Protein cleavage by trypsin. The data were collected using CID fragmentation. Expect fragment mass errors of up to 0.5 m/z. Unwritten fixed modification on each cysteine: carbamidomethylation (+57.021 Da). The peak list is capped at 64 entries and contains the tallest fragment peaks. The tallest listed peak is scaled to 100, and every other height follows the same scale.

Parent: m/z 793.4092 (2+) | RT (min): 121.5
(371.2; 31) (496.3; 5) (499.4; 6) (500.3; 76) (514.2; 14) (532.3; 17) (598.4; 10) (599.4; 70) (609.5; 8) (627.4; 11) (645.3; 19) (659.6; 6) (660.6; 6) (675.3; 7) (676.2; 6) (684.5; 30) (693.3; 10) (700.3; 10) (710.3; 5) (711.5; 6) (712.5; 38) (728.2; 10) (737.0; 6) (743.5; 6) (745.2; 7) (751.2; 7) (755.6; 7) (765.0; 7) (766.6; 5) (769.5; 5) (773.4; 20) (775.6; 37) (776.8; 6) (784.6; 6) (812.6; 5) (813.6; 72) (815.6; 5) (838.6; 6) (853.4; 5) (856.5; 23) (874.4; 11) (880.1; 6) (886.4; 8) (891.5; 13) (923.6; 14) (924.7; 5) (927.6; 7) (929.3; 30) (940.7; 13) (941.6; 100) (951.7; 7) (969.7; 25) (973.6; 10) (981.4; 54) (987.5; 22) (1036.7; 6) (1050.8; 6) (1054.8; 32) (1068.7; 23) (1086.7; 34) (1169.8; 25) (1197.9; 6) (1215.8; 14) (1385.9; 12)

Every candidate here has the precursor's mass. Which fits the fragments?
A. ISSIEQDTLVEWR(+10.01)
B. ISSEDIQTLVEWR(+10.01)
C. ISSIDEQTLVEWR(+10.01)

Result: B, ISSEDIQTLVEWR(+10.01).

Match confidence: 0.99
Peak annotations: y2 at 371.2, y3 at 500.3, y4 at 599.4, y5 at 712.5, y6 at 813.6, y7 at 941.6, y8 at 1054.8, y9 at 1169.8, y11 at 1385.9, y11 2+ at 693.3, y12 2+ at 737.0, b5 at 532.3, b6 at 645.3, b7 at 773.4, b8 at 874.4, b9 at 987.5, b10 at 1086.7, b11 at 1215.8, y7-H2O at 923.6, y8-H2O at 1036.7, y11-H2O 2+ at 684.5, b5-H2O at 514.2, b6-H2O at 627.4, b7-H2O at 755.6, b8-H2O at 856.5, b9-H2O at 969.7, b10-H2O at 1068.7, precursor-H2O 2+ at 784.6, y7-H2O M+1 at 924.7